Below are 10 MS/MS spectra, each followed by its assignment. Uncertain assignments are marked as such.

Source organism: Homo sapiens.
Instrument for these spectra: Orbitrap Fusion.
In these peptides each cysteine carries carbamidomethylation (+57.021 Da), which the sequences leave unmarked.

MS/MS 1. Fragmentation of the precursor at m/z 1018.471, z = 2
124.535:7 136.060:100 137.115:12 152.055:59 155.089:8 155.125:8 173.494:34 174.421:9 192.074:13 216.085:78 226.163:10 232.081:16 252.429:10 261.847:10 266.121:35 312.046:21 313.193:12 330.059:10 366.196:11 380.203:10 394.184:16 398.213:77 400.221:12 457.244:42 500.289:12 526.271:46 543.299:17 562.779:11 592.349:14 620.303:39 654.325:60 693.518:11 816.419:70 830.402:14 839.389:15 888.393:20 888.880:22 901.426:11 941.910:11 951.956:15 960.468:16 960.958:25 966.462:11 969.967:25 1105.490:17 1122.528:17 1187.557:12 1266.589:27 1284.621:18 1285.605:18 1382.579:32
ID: FIHQQPQSSS(+79.97)PVYGSSAK(+8.01)
Conf.: fair
Close rivals: FIHQQPQSS(+79.97)SPVYGSSAK(+8.01) (speculative)
The peaks do not settle the modification site.
Protein: Paxillin (PXN, P49023); Protein's organism: Homo sapiens
Ions assigned (best match): 137.115 = y1-H2O, 155.125 = y1, 226.163 = y2, 266.121 = internal-HQ, 313.193 = y3, 380.203 = b3-H2O, 394.184 = internal-HQQ, 398.213 = b3, 400.221 = y4, 457.244 = y5, 526.271 = b4, 620.303 = y6, 654.325 = b5, 816.419 = y8, 839.389 = y16-H3PO4²⁺, 888.393 = y16²⁺, 888.880 = y16²⁺ M+1, 966.462 = b8, 1122.528 = b10-H3PO4, 1187.557 = y12-H3PO4, 1284.621 = y13-H3PO4, 1285.605 = y13-H3PO4 M+1, 1382.579 = y13

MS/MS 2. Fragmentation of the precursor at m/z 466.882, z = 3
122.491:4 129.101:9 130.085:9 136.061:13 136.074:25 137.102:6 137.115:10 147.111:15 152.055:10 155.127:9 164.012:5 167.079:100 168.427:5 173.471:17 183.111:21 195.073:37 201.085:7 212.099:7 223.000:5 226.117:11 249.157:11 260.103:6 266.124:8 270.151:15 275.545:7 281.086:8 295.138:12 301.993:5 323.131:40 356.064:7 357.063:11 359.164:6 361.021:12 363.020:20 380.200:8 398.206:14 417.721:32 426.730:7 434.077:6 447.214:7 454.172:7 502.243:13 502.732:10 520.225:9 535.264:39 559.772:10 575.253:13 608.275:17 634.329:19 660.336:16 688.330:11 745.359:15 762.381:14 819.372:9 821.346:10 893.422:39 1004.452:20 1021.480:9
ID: LS(+79.97)PQMQVHQDK(+8.01)
Conf.: firm
Close rivals: none found
Explained intensity: 34%; Backbone bonds with an ion: 9 of 10; Protein: Nucleosome-remodeling factor subunit BPTF (BPTF, Q12830); Protein's organism: Homo sapiens
Ions assigned: 137.115 = y1-H2O, 155.127 = y1, 183.111 = b2-H3PO4, 270.151 = y2, 281.086 = b2, 359.164 = internal-MQV, 380.200 = y3-H2O, 398.206 = y3, 447.214 = y7²⁺, 502.243 = y8-H2O²⁺, 502.732 = y8-NH3²⁺, 535.264 = y4, 559.772 = y9²⁺, 634.329 = y5, 745.359 = y6-NH3, 762.381 = y6, 893.422 = y7, 1004.452 = y8-NH3, 1021.480 = y8

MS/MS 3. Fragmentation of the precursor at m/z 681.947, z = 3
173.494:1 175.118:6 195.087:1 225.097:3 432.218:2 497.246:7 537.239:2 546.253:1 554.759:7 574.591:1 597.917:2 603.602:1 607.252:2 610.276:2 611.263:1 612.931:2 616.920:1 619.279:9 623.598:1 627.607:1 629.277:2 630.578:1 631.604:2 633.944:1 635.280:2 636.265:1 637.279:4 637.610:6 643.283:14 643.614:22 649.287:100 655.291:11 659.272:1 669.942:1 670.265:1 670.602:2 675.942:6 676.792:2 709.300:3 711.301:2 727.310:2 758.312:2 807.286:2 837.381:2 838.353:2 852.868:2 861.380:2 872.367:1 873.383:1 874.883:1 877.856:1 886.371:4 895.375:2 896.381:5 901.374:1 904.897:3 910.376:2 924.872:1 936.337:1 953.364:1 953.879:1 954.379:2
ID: HSGSRS(+79.97)DEDRYQNGAER
Conf.: fair
Close rivals: HSGS(+79.97)RSDEDRYQNGAER (speculative)
The peaks do not settle the modification site.
Protein: Pre-mRNA-splicing factor CWC22 homolog (CWC22, Q9HCG8); Protein's organism: Homo sapiens
Ions assigned (best match): 175.118 = y1, 225.097 = b2, 432.218 = y4, 497.246 = y8²⁺, 554.759 = y9²⁺, 607.252 = y15³⁺, 610.276 = y10-H2O²⁺, 619.279 = y10²⁺, 636.265 = y16³⁺, 649.287 = prec-H3PO4³⁺, 675.942 = prec-H2O³⁺, 676.792 = y11²⁺, 709.300 = b7-H3PO4, 711.301 = y12-H3PO4²⁺, 837.381 = y7, 861.380 = y15-H3PO4²⁺, 886.371 = b16-H3PO4²⁺, 904.897 = y16-H3PO4²⁺, 910.376 = y15²⁺, 953.364 = b9-H3PO4, 953.879 = y16²⁺, 954.379 = y16²⁺ M+1

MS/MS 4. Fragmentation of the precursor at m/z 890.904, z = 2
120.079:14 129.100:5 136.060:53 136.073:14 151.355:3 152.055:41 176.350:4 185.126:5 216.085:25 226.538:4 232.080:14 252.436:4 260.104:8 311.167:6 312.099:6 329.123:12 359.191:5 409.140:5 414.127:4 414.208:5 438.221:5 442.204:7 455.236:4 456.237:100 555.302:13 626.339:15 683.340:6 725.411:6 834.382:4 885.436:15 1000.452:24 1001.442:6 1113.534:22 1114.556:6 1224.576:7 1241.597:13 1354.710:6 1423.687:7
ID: MQS(+79.97)LQLDCVAVPSSR(+10.01)
Conf.: firm
Close rivals: none found
Explained intensity: 58%; Backbone bonds with an ion: 12 of 14; Protein: Receptor-interacting serine/threonine-protein kinase 1 (RIPK1, Q13546); Protein's organism: Homo sapiens
Ions assigned: 185.126 = y1, 260.104 = b2, 329.123 = b3-H3PO4, 359.191 = y3, 409.140 = internal-QS(+79.97)L, 438.221 = y4-H2O, 442.204 = b4-H3PO4, 456.237 = y4, 555.302 = y5, 626.339 = y6, 683.340 = b6-H3PO4, 725.411 = y7, 885.436 = y8, 1000.452 = y9, 1001.442 = y9 M+1, 1113.534 = y10, 1114.556 = y10 M+1, 1224.576 = y11-NH3, 1241.597 = y11, 1354.710 = y12, 1423.687 = y13-H3PO4

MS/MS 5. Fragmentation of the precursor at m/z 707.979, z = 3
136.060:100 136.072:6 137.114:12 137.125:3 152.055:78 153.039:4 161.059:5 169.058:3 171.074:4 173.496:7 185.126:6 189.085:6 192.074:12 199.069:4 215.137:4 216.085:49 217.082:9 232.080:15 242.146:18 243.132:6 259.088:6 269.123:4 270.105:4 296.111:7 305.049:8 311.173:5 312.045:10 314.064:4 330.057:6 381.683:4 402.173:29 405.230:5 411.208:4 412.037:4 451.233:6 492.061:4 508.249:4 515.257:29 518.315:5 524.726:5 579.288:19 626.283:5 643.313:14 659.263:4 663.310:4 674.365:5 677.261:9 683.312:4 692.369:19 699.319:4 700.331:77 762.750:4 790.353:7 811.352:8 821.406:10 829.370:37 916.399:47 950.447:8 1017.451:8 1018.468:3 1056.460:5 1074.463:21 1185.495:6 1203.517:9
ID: SSK(+8.01)S(+79.97)AGALEEGTSEGQLCGR(+10.01)
Conf.: fair
Close rivals: SS(+79.97)K(+8.01)SAGALEEGTSEGQLCGR(+10.01) (speculative); S(+79.97)SK(+8.01)SAGALEEGTSEGQLCGR(+10.01) (speculative)
The peaks do not settle the modification site.
Protein: Armadillo repeat-containing protein 10 (ARMC10, Q8N2F6); Protein's organism: Homo sapiens
Ions assigned (best match): 171.074 = internal-TS-H2O, 185.126 = y1, 189.085 = internal-TS, 199.069 = internal-SE-H2O, 215.137 = internal-LE-CO, 217.082 = internal-SE, 242.146 = y2, 243.132 = internal-LE, 259.088 = internal-EE, 311.173 = b3, 402.173 = y3, 411.208 = b9-H3PO4²⁺, 451.233 = b5-H3PO4, 508.249 = b6-H3PO4, 515.257 = y4, 524.726 = b10²⁺, 579.288 = b7-H3PO4, 626.283 = y5-NH3, 643.313 = y5, 659.263 = b7-H2O, 677.261 = b7, 683.312 = y6-NH3, 692.369 = b8-H3PO4, 700.331 = y6, 790.353 = b8, 811.352 = y7-H2O, 821.406 = b9-H3PO4, 829.370 = y7, 916.399 = y8, 950.447 = b10-H3PO4, 1017.451 = y9, 1018.468 = y9 M+1, 1056.460 = y10-H2O, 1074.463 = y10, 1185.495 = y11-H2O, 1203.517 = y11

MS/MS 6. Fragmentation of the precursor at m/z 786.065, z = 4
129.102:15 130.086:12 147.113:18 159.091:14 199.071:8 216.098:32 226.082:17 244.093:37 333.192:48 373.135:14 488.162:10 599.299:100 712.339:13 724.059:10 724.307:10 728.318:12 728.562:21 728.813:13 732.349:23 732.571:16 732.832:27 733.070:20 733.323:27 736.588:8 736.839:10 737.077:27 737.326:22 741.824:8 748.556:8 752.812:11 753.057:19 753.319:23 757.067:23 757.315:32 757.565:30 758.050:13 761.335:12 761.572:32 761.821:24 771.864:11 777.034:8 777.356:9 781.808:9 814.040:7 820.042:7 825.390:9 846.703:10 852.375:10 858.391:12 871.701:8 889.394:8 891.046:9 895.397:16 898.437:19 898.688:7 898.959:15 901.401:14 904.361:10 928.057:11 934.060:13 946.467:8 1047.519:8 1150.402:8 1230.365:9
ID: no confident match

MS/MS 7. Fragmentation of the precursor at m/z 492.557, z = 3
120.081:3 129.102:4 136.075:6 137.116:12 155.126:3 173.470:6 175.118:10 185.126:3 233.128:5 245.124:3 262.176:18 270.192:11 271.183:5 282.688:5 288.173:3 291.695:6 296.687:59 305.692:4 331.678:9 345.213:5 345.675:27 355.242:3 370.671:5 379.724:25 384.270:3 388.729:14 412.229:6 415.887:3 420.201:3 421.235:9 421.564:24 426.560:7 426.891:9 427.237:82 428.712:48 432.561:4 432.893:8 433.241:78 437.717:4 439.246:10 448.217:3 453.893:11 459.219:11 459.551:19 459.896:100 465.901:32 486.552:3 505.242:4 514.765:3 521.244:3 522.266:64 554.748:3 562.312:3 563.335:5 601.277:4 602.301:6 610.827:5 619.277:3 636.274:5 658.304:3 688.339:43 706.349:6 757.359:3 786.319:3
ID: RLPRS(+79.97)PS(+79.97)PYSR
Conf.: firm
Close rivals: none found
Explained intensity: 45%; Backbone bonds with an ion: 5 of 10; Protein: Cyclin-dependent kinase 13 (CDK13, Q14004); Protein's organism: Homo sapiens
Ions assigned: 136.075 = immonium Y, 175.118 = y1, 245.124 = y2-NH3, 262.176 = b4²⁺, 270.192 = b2, 296.687 = b5-H3PO4²⁺, 345.213 = b6-H3PO4²⁺, 345.675 = b5²⁺, 428.712 = b7-H3PO4²⁺, 459.896 = prec-H3PO4³⁺, 486.552 = prec-H2O³⁺, 505.242 = y4-NH3, 522.266 = y4, 554.748 = y9-H3PO4²⁺, 688.339 = y6-H3PO4, 786.319 = y6

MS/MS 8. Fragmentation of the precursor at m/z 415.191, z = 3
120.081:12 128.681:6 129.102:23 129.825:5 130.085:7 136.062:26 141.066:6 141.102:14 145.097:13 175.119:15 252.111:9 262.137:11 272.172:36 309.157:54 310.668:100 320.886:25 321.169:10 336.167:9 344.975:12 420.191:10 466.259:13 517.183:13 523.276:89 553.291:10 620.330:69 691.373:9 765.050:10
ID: QGS(+79.97)VTAPGGHPR
Conf.: fair
Close rivals: QGSVT(+79.97)APGGHPR (speculative)
The peaks do not settle the modification site.
Protein: Protein PRRC2A (PRRC2A, P48634); Protein's organism: Homo sapiens
Ions assigned (best match): 175.119 = y1, 252.111 = internal-GGH, 262.137 = y5²⁺, 272.172 = y2, 310.668 = y6²⁺, 466.259 = y4, 523.276 = y5, 620.330 = y6, 691.373 = y7

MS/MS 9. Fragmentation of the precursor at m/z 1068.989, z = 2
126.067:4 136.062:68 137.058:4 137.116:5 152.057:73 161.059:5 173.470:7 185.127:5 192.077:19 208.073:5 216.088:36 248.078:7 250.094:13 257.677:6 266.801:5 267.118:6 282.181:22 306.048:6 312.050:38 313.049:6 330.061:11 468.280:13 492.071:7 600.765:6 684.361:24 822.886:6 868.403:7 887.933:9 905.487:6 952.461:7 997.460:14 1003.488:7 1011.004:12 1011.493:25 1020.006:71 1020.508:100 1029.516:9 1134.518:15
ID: not identified

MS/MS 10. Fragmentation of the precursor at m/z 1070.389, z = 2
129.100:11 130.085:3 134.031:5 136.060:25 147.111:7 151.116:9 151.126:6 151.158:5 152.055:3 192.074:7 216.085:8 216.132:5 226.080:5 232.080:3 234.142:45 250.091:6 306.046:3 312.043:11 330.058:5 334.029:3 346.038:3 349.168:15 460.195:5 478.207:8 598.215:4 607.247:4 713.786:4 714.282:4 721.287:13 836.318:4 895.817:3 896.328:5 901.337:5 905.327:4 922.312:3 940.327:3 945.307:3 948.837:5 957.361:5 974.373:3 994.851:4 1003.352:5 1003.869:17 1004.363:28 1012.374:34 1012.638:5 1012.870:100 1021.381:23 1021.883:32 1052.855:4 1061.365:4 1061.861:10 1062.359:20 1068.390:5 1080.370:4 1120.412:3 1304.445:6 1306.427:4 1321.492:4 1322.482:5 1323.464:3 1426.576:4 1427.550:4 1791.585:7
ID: QNGSNDSDRYS(+79.97)DNEEDSK
Conf.: firm
Close rivals: none found
Explained intensity: 46%; Backbone bonds with an ion: 9 of 17; Protein: Lamina-associated polypeptide 2, isoforms beta/gamma (TMPO, P42167); Protein's organism: Homo sapiens
Ions assigned: 129.100 = y1-H2O, 130.085 = y1-NH3, 147.111 = y1, 216.132 = y2-H2O, 226.080 = b2-NH3, 234.142 = y2, 349.168 = y3, 460.195 = y4-H2O, 478.207 = y4, 598.215 = b6-H2O, 607.247 = y5, 713.786 = y12-H3PO4²⁺, 714.282 = y12-H3PO4²⁺ M+1, 721.287 = y6, 836.318 = y7, 905.327 = y8-H3PO4, 940.327 = y16-H2O²⁺, 945.307 = b16-NH3²⁺, 957.361 = b9-NH3, 974.373 = b9, 1021.381 = prec-H3PO4²⁺, 1021.883 = prec-H3PO4²⁺ M+1, 1061.365 = prec-H2O²⁺, 1061.861 = prec-NH3²⁺, 1062.359 = prec-NH3²⁺ M+1, 1068.390 = y9-H3PO4, 1120.412 = b10-NH3, 1304.445 = b11, 1321.492 = b12-H3PO4, 1322.482 = y10, 1323.464 = y10 M+1, 1426.576 = y12-H3PO4, 1791.585 = b15